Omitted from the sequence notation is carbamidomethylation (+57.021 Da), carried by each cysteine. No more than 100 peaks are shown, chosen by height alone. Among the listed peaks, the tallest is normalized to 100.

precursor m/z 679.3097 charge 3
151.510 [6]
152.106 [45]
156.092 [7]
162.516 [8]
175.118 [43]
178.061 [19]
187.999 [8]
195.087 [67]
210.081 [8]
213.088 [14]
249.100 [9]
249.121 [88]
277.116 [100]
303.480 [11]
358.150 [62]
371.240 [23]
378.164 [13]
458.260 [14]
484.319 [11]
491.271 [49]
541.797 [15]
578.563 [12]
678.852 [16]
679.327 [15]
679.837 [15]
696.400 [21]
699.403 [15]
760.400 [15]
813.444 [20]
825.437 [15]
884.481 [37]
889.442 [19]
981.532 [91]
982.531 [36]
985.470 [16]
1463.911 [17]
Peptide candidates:
#1 GHYLN[Deamidated]ATAGTCEEM[Oxidation]IK[Crotonyl]R (40%)
Neutral mass: 2034.907 Da
Fragment annotation: 175.118 y1, 371.240 y2, 484.319 y3, 760.400 y5, 889.442 y6, 195.087 b2, 358.150 b3, 696.400 y5-CH4SO, 985.470 y7-CH4SO

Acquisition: The analysed material came from Oryza sativa. Peptides were produced with trypsin as the protease. Fragmentation: HCD; instrument: Q Exactive.